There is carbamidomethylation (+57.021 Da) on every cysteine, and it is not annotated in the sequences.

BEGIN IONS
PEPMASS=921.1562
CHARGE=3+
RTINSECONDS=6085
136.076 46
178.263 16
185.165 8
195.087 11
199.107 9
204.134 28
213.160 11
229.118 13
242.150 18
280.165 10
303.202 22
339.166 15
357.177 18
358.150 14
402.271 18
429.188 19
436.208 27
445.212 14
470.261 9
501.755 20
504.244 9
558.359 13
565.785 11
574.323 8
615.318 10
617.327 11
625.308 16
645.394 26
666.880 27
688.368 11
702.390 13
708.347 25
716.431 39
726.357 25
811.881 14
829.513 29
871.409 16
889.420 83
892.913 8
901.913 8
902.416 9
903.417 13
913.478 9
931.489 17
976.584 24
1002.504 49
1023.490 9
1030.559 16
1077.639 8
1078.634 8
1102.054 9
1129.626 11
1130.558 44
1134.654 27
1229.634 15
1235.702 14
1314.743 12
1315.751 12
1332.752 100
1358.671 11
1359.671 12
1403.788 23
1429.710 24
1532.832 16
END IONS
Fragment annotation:
204.134,y2
303.202,y3
402.271,y4
558.359,y6
645.394,y7
716.431,y8
829.513,y9
976.584,y10
1077.639,y11
1134.654,y12
1235.702,y13
1332.752,y14
666.880,y14(2+)
1403.788,y15
1532.832,y16
195.087,b2
358.150,b3
429.188,b4
625.308,b6
726.357,b7
889.420,b8
445.212,b8(2+)
1002.504,b9
501.755,b9(2+)
1130.558,b10
565.785,b10(2+)
1229.634,b11
615.318,b11(2+)
1358.671,b12
1429.710,b13
1314.743,y14-H2O
708.347,b7-H2O
871.409,b8-H2O
436.208,b8-H2O(2+)
199.107,internal PT
229.118,internal VE
242.150,internal IQ
339.166,internal QVE-H2O
357.177,internal QVE
470.261,internal IQVE
504.244,internal PTGTF
574.323,internal PVTYI
617.327,internal PTGTFI
136.076,immonium Y
1078.634,y11 isotope
1315.751,y14-H2O isotope
1359.671,b12 isotope
Likeliest peptide: GHYAPVTYIQVEAPTGTFIASGVVVGK (prob. 0.99)
Mods: none | Chemical formula: C128H197N31O37 | Precursor error: -0.7 ppm | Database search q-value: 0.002 | From protein: Glutamyl endopeptidase (sspA, P0C1U8) | Protein positions: 85-111 | Protein's organism: Staphylococcus aureus | Precursor neutral mass: 2760.447 Da | Termini: one end was not made by the enzyme | Order taken from the database: G1-H2, P5-V6, G22-V23, G26-K27

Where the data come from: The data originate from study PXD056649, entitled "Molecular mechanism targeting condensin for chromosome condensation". The biological source of the sample is Saccharomyces cerevisiae. Sample details: material: recombinant full-length Sgo1 with condensin holo-complex; treatment: BS3 crosslinking; extract: gel band, GluC then trypsin digest. The protease used was trypsin. Measurements were performed with Orbitrap Fusion Lumos as the instrument.